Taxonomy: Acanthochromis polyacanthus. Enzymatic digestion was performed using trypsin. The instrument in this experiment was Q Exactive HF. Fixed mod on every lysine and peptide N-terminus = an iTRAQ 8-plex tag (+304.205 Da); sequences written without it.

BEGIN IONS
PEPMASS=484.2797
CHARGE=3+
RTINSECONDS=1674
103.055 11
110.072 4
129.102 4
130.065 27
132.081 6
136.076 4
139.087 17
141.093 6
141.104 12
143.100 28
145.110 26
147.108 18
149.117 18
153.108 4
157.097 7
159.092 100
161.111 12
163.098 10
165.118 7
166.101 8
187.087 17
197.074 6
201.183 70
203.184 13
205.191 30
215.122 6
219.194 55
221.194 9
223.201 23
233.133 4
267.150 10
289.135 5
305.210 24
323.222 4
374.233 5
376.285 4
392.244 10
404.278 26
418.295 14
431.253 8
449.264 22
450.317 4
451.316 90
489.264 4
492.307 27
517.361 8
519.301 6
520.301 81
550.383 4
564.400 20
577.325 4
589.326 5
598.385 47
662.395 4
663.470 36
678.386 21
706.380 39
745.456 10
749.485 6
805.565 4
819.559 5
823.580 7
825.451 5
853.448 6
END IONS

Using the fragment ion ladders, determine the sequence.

The neutral mass is 1449.817 Da for the 3+ precursor at m/z 484.2797.

Reading from the C-terminal end, the y series starts at water plus a proton (19.018):
y1 451.316: +432.298 = K(+304.21)
y2 598.385: +147.069 = F
y3 745.456: +147.071 = F
From: last y ion; to: whole peptide (MH+); difference: 705.37 = residues not identified by this step

b series (read from the N-terminus; start 1.007, a proton):
b1 392.244: +391.237 = S with the terminal +304.21
b2 449.264: +57.020 = G
b3 520.301: +71.037 = A
b4 706.380: +186.079 = W
b5 853.448: +147.068 = F
From the final b ion to the whole peptide (MH+ minus water): 579.37 = a gap (could be F + K(+304.21), in either order)

The peptide assignment is SGAWFFK, for which the calculated mass is 1449.823 Da.

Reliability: 99%
Peaks accounted for: 159.092 imm(W); 451.316 y(1); 520.301 b(3); 598.385 y(2); 706.380 b(4); 492.307 a(3); 305.210 cleaved tag; 449.264 b(2); 678.386 a(4); 392.244 b(1); 745.456 y(3); 431.253 b(2)-H2O; 853.448 b(5); 825.451 a(5)